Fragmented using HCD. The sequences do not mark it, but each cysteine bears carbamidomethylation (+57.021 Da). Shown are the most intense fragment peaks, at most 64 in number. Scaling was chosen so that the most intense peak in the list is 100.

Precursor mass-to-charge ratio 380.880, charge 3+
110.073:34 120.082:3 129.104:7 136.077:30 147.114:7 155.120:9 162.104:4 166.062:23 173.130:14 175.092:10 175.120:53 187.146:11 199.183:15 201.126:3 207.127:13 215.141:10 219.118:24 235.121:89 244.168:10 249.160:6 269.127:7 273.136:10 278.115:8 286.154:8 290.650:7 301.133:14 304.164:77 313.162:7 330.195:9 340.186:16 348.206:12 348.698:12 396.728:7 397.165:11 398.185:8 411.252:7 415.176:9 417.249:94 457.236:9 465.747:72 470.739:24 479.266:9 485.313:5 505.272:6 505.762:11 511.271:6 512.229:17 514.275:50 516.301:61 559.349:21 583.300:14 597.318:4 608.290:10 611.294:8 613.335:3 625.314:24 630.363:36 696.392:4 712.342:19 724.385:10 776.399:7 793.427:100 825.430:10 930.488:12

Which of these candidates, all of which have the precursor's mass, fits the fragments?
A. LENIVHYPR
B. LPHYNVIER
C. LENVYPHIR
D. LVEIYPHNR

Option B, LPHYNVIER. Ion matches (b and y): 2 for A, 13 for B, 2 for C and 2 for D.

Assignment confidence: firm
Assignments: 110.07 (immonium H), 136.08 (immonium Y), 175.12 (y1), 207.13 (PH-28 internal), 235.12 (PH internal), 273.14 (HY-28 internal), 278.12 (YN internal), 286.15 (y2-18), 301.13 (HY internal), 304.16 (y2), 313.16 (b5^2+), 330.20 (b3-18), 348.21 (b3), 398.19 (PHY internal), 415.18 (HYN internal), 417.25 (y3), 457.24 (y7-17^2+), 465.75 (y7^2+), 505.27 (y8-18^2+), 505.76 (y8-17^2+), 511.27 (b4), 512.23 (PHYN internal), 514.28 (y8^2+), 597.32 (a5), 608.29 (b5-17), 613.34 (y5-17), 625.31 (b5), 630.36 (y5), 696.39 (a6), 724.39 (b6), 776.40 (y6-17), 793.43 (y6), 930.49 (y7)